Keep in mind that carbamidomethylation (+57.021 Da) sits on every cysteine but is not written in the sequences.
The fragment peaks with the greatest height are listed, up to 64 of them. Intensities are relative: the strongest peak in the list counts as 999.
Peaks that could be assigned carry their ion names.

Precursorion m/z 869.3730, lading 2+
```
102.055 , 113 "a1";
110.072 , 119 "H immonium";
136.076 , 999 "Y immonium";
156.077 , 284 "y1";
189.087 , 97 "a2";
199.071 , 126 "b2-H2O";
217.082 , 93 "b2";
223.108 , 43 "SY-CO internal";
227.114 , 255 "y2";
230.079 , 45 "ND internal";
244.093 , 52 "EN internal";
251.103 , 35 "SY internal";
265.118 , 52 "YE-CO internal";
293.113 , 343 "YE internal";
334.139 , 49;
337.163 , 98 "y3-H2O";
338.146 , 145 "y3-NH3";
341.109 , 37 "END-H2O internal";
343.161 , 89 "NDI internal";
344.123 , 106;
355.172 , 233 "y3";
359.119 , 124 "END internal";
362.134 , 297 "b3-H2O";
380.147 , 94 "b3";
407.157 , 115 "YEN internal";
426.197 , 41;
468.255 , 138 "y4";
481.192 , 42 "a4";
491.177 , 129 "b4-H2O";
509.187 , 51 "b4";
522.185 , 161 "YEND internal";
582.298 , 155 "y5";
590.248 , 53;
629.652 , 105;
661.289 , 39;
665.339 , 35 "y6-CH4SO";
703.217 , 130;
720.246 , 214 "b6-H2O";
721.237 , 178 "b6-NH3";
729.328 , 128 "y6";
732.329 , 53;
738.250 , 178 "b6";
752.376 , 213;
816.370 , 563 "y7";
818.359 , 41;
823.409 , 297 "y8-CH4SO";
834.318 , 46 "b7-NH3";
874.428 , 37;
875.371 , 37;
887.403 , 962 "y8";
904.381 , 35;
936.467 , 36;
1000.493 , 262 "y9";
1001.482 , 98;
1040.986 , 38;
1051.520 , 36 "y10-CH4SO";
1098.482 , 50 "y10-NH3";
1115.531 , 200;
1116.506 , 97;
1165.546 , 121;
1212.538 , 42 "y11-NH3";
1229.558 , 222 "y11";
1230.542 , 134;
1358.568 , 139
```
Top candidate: ESYENDIASM(ox)NLQAH, 99%
Chemical formula: C71H108N20O29S | Calculated monoisotopic mass: 1736.7312 Da | Observed mass: 1736.731 Da

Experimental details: Organism(s): Homo sapiens. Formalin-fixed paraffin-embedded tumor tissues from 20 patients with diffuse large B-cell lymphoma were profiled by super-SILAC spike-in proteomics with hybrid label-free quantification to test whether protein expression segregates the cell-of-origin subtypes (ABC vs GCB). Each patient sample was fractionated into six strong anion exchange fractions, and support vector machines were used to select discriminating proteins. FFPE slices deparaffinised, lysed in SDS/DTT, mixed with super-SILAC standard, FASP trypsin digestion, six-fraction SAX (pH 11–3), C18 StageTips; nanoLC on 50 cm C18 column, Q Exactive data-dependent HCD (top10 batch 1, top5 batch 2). Conditions of this sample: material: formalin-fixed paraffin-embedded tumor tissue; clinical group: diffuse large B-cell lymphoma; mixed: patient tumor and super-SILAC cell line standard; extract: tryptic peptides, strong anion exchange fractionation. Peptide fragmentation: HCD.